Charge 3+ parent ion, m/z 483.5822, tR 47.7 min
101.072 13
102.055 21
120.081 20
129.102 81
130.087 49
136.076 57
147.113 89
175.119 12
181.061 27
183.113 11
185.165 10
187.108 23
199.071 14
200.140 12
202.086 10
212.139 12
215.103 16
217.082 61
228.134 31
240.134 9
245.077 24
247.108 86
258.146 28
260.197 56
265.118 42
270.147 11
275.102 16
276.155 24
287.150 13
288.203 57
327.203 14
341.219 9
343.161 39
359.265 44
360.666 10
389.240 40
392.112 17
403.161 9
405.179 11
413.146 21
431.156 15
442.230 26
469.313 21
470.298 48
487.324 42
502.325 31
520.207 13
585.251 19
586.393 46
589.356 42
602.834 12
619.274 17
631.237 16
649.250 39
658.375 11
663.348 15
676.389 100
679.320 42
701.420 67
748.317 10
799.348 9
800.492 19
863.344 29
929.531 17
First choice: DEM[Oxidation]KEVDVQVLK
Reliability: 99%
Runners-up: none close
Chemical formula: C61H105N15O23S; Calculated mass: 1447.7228 Da; Mass error: +1.3 ppm; Intensity explained: 52%; Bond coverage: 10 of 11; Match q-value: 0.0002; Taxon: Segatella baroniae; Measured neutral mass: 1447.725 Da
Peak identities: 101.072 imm(Q), 102.055 imm(E), 129.102 y1-18, 130.087 y1-17, 147.113 y1, 217.082 a2, 245.077 b2, 260.197 y2, 327.203 int(VQV), 341.219 int(QVL), 343.161 int(DVQ), 359.265 y3, 392.112 b3, 405.179 int(EM[Oxidation]K), 442.230 int(VDVQ), 469.313 y4-18, 470.298 y4-17, 487.324 y4, 520.207 b4, 585.251 b5-64, 586.393 y5, 602.834 y10(2+), 631.237 b5-18, 649.250 b5, 701.420 y6, 748.317 b6, 799.348 b7-64, 800.492 y7, 863.344 b7, 929.531 y8

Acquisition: Taxon: Segatella baroniae B14. Sample details: strain: B14; material: cells; medium: M2-B. Digestion protease: trypsin. Instrument used: Q Exactive HF. Fragmentation used: HCD.